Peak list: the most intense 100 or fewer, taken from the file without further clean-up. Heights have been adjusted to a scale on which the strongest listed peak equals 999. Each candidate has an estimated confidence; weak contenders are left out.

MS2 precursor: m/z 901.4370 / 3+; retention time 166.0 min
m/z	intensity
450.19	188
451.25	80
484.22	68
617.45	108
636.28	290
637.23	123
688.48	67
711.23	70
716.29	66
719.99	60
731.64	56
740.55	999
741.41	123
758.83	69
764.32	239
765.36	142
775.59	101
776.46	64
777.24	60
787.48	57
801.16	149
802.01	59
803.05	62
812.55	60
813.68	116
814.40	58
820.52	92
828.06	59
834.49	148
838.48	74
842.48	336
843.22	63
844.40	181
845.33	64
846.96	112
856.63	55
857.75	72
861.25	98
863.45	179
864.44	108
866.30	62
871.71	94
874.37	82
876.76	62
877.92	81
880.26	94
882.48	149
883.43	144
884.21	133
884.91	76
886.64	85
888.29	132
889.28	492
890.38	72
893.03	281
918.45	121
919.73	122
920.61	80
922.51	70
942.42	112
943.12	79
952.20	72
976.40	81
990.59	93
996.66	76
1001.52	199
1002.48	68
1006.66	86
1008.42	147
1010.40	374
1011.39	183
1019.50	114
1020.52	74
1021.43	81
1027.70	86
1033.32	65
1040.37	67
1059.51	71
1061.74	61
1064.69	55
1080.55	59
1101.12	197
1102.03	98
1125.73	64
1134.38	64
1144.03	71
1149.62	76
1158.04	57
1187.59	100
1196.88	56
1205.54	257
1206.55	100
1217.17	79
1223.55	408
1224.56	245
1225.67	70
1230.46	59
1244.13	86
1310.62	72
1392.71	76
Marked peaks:
450.19 y3
484.22 b5-18
636.28 y4
637.23 y4 isotope
740.55 y12^2+
764.32 y5
765.36 y5 isotope
842.48 y14^2+
846.96 b17^2+
863.45 y6
864.44 y6 isotope
893.03 y15^2+
918.45 b9
942.42 y16^2+
1001.52 b10-18
1002.48 b10-18 isotope
1010.40 y7
1011.39 y7 isotope
1019.50 b10
1020.52 b10 isotope
1101.12 y19^2+
1205.54 b12-18
1223.55 b12
1224.56 y9
1225.67 y9 isotope
1310.62 b13
1392.71 y11
Leading candidate: ESATITCLVTGFSPADVFVQWM(ox)QR - very strong, 99%
Formula: C120H184N30O37S2
Monoisotopic mass: 2701.2880 Da
Mass error: +0.4 ppm
Cleavages seen: 12 of 23
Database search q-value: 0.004
Precursor neutral mass: 2701.289 Da

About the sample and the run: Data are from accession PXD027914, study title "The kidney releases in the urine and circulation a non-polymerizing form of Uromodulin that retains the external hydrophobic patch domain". Sample: Homo sapiens. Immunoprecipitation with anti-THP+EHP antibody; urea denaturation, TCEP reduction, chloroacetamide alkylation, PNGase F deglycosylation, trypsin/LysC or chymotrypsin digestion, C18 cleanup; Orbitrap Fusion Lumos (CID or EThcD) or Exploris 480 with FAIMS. The peptides come from proteins digested with trypsin. Tandem mass spectra were obtained by CID. Fragments were measured at unit resolution, so match them within 0.5 m/z.